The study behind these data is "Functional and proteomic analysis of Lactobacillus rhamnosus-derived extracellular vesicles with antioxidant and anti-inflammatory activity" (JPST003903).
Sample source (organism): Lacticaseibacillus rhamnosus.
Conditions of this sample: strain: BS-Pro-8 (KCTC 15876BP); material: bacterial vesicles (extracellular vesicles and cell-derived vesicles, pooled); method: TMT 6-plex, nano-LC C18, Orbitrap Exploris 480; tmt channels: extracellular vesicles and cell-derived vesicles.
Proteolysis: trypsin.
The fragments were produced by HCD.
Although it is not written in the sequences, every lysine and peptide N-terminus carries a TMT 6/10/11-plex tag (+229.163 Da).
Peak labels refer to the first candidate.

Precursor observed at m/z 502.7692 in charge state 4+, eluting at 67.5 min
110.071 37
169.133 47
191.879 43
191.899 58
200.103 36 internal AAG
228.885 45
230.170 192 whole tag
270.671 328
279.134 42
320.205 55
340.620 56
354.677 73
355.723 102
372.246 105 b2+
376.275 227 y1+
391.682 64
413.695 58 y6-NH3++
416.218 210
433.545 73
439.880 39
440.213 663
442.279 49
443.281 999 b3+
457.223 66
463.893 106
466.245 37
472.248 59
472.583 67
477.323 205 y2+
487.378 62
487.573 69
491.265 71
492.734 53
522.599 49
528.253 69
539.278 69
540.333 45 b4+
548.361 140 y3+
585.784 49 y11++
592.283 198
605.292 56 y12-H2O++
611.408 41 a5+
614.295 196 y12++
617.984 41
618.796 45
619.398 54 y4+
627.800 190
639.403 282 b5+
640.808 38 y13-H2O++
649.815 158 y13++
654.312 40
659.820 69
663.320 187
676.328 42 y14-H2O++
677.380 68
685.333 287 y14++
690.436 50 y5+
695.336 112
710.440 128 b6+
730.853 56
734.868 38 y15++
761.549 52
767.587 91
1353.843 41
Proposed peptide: AAAPVAAGAAAGGDAAATK + a calcium ion in place of two protons (+37.947 Da) (site open)
Confidence: 90%
Source protein: Large ribosomal subunit protein bL12 (rplL, A0A171J6U3)
Organism: Lacticaseibacillus rhamnosus